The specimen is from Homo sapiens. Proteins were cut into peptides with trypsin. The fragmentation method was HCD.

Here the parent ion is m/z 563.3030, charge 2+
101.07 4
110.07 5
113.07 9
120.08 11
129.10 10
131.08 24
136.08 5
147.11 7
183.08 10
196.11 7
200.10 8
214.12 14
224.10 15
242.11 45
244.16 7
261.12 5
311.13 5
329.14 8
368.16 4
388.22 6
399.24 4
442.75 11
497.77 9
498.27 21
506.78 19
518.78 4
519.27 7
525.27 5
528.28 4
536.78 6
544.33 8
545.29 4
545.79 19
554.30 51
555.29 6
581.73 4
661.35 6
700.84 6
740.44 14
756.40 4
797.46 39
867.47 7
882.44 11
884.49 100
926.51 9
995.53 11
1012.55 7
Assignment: [+42.0106]-AQSGPVRSGPK
ID confidence: high, 99%
PTMs: acetylation on the N-terminus | Taxon: Homo sapiens | Neutral mass: 1124.591 Da
Fragment matches: 147.11 -> y1; 244.16 -> y2; 388.22 -> y4; 544.33 -> y5; 740.44 -> y7; 797.46 -> y8; 399.24 -> y8^2; 884.49 -> y9; 442.75 -> y9^2; 1012.55 -> y10; 506.78 -> y10^2; 242.11 -> b2; 329.14 -> b3; 882.44 -> b9; 129.10 -> y1-H2O; 867.47 -> y9-NH3; 995.53 -> y10-NH3; 497.77 -> y10-H2O^2; 498.27 -> y10-NH3^2; 224.10 -> b2-H2O; 311.13 -> b3-H2O; 368.16 -> b4-H2O; 214.12 -> a2; 554.30 -> p-H2O^2; 101.07 -> Imm-Q